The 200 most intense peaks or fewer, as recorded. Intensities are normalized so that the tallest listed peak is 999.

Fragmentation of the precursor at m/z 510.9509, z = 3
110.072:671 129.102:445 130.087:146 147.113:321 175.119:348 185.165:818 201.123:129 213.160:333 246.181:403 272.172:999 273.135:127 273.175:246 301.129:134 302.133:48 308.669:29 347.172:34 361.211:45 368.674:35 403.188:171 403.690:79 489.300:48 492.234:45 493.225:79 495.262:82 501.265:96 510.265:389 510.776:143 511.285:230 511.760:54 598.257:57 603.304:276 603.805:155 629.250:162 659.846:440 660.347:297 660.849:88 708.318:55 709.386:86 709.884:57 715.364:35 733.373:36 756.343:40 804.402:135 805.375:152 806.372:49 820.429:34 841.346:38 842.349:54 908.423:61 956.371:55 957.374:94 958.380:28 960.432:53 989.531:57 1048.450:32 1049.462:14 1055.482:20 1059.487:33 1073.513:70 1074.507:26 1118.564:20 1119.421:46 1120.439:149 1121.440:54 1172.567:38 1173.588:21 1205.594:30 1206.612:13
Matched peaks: 147.113 is y1 +K, 246.181 is y2 +V, 361.211 is y3 +D, 489.300 is y4 +K, 733.373 is y6 +ED, 804.402 is y7 +A, 989.531 is y9 +GK, 495.262 is y9^2, 1118.564 is y10 +E, 1205.594 is y11 +S, 603.304 is y11^2, 659.846 is y12^2 +I, 709.386 is y13^2 +V, 213.160 is b2 +LV, 129.102 is y1-18, 130.087 is y1-17, 715.364 is y6-18, 185.165 is a2, 201.123 is int IS, 603.805 is y11^2 iso1, 660.347 is y12^2 iso1, 660.849 is y12^2 iso2, 709.884 is y13^2 iso1
Top candidate: LVISEGKAEDKDVK (firm)
Theoretical neutral mass: 1529.8301 Da
Matched intensity: 45%
Cleavages seen: 11 of 13
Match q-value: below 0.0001
Species: Mus musculus
Stretches of unproven order: G6-K7, E9-D10

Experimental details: Sample species: Mus musculus. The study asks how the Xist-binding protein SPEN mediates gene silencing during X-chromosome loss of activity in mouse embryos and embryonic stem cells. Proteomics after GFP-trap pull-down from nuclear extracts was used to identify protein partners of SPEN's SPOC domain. Cleaved with trypsin. The spectra come from Q Exactive HF-X, and fragmentation was by HCD.